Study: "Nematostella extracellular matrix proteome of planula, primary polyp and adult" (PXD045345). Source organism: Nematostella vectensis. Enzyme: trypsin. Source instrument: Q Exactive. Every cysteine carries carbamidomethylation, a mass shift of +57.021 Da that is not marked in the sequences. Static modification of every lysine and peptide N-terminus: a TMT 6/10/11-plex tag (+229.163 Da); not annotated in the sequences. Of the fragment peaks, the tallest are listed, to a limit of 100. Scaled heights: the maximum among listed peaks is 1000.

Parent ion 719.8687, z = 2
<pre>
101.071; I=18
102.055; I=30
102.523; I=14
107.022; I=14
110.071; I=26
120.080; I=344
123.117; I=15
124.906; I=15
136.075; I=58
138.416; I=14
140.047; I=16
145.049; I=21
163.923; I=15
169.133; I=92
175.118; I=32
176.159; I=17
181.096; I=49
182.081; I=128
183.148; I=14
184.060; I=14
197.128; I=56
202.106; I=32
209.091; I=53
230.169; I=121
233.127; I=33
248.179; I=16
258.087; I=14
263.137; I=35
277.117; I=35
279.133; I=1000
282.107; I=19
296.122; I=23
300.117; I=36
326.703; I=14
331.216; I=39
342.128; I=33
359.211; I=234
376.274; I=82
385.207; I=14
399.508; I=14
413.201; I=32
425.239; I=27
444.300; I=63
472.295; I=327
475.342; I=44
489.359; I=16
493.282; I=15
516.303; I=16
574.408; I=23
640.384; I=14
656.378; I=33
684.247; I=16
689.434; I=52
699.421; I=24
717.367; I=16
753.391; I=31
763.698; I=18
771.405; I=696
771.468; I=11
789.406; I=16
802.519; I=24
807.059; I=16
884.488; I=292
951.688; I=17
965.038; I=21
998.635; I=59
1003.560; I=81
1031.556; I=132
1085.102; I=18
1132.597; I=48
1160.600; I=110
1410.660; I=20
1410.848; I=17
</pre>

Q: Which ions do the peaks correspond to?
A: y(1) +Y at 182.081, y(2) +P at 279.133, b(1) +E at 359.211, b(2) +L at 472.295, b(4) +PS at 656.378, b(5) +D at 771.405, b(6) +L at 884.488, b(7) +F at 1031.556, b(8) +E at 1160.600, b(5)-H2O at 753.391, a(1) at 331.216, a(2) at 444.300, a(7) at 1003.560, a(8) at 1132.597, internal FE at 277.117, internal PSD-H2O at 282.107, internal PSD at 300.117, internal LPSD at 413.201, E immonium at 102.055, F immonium at 120.080, Y immonium at 136.075, whole tag at 230.169

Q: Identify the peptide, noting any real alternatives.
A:
- ELPSDLFEPY: 0.99

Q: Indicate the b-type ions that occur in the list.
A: b1, b2, b4, b5, b6, b7 and b8.

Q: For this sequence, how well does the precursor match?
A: Calculation gives m/z 719.8688, hence an error of -0.1 ppm.